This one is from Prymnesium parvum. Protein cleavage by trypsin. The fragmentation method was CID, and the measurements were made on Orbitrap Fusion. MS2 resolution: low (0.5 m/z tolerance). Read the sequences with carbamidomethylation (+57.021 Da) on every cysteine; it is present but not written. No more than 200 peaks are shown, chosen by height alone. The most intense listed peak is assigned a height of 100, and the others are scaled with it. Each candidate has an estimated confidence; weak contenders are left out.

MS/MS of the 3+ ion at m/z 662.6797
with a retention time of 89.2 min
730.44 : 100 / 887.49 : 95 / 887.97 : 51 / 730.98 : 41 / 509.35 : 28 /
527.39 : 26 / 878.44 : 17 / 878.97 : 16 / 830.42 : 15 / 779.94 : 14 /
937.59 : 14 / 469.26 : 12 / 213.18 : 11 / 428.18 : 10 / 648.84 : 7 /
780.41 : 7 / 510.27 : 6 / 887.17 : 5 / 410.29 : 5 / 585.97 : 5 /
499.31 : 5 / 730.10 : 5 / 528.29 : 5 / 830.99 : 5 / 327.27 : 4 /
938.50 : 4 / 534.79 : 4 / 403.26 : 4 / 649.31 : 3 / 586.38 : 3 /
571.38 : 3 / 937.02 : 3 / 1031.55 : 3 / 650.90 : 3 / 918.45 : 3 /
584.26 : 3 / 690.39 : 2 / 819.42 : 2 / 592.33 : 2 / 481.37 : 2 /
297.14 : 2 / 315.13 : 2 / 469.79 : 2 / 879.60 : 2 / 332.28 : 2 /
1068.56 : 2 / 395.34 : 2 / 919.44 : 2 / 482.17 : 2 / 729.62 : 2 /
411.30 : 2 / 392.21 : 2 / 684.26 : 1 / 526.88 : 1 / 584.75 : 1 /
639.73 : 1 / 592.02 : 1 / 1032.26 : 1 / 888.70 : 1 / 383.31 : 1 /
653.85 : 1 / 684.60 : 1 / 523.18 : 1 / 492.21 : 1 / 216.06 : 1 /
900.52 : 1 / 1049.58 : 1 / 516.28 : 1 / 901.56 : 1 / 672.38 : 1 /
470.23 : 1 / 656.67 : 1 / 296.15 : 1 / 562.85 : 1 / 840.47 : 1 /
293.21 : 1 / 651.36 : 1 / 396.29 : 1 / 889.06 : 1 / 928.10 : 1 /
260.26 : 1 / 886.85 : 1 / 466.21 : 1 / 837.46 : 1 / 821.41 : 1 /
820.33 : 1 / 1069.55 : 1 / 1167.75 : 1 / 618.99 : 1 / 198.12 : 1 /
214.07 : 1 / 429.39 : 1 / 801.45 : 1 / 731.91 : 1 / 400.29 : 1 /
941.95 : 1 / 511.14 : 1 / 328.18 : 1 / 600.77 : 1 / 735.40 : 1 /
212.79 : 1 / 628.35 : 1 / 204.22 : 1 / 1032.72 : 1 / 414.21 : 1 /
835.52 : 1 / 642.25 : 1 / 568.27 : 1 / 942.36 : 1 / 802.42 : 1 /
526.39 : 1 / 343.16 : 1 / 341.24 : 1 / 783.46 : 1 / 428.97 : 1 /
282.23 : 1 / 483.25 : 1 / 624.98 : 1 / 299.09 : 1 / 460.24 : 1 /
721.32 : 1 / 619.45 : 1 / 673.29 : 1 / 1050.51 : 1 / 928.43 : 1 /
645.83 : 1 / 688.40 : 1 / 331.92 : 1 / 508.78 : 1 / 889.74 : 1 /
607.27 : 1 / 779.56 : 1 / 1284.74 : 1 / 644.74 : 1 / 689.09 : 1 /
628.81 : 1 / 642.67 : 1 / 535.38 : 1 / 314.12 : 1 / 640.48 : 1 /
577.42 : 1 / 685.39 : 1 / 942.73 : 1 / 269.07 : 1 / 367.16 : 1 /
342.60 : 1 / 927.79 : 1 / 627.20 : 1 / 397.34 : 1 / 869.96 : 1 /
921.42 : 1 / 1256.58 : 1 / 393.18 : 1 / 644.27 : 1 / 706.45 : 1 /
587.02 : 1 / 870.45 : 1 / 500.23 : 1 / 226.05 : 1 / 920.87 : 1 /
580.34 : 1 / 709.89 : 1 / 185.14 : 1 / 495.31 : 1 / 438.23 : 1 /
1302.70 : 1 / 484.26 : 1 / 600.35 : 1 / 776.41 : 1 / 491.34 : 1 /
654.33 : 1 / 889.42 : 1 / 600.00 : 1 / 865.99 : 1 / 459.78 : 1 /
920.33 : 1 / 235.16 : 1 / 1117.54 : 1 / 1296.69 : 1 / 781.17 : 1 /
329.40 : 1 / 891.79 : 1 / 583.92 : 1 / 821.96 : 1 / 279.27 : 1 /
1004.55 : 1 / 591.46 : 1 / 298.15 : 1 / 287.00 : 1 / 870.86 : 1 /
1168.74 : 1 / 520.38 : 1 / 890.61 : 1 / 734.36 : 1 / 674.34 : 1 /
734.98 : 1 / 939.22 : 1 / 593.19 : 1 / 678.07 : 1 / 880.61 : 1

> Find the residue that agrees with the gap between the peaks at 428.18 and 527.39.
A residue mass of 99.07, that of valine (V), matches the observed gap of 99.21.

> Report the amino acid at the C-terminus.
Lysine (K)

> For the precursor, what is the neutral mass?
Multiplying (m/z − 1.00728) by 3 gives a neutral mass of 1985.017 Da.

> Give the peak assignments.
571.38 is y5; 937.59 is y9; 469.26 is y9(2+); 534.79 is y10(2+); 584.26 is y11(2+); 648.84 is y12(2+); 730.44 is y13(2+); 779.94 is y14(2+); 830.42 is y15(2+); 887.49 is y16(2+); 592.33 is y16(3+); 937.02 is y17(2+); 213.18 is b2; 327.27 is b3; 428.18 is b4; 527.39 is b5; 690.39 is b6; 819.42 is b7; 918.45 is b8; 878.44 is y16-H2O(2+); 509.35 is b5-H2O; 1031.55 is b9-H2O; 528.29 is b5 M+1; 820.33 is b7 M+1; 919.44 is b8 M+1; 938.50 is y9 M+1

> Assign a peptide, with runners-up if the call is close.
1) LVNTVYEVMPGVLTEHGK - confident, 99%

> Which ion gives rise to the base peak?
The peak at m/z 730.44 belongs to y13(2+), i.e. the last 13 residues (YEVMPGVLTEHGK), charge 2+.